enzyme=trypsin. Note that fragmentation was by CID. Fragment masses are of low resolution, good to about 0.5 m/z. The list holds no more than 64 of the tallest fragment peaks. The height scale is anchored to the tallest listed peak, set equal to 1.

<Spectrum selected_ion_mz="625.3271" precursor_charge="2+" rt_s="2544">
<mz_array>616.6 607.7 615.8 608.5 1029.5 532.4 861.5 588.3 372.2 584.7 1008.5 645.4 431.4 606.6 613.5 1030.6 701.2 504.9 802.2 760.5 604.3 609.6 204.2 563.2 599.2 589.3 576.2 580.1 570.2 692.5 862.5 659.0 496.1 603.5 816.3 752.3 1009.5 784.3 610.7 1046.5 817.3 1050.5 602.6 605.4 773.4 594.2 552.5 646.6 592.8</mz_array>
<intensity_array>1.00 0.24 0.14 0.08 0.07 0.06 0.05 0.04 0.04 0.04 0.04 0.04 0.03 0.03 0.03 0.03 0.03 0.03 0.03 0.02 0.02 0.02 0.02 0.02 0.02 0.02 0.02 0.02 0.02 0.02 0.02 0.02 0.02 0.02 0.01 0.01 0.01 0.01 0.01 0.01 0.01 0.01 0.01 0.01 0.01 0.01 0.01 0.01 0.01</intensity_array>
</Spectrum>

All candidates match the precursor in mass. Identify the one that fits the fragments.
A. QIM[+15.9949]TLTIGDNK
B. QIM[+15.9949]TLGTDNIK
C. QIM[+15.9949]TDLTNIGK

C: QIM[+15.9949]TDLTNIGK. Counting the matched b and y ions gives 7 for A, 6 for B and 10 for C.

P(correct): 99%
Explained peaks: 204.2 = y2+, 372.2 = b3-NH3+, 504.9 = y9++, 532.4 = y5+, 588.3 = b5-NH3+, 589.3 = b5-NH3+ isotope, 616.6 = parent-H2O++, 645.4 = y6+, 646.6 = y6+ isotope, 760.5 = y7+, 861.5 = y8+, 862.5 = y8+ isotope, 1008.5 = y9+, 1009.5 = y9+ isotope, 1029.5 = b9-NH3+, 1030.6 = b9-NH3+ isotope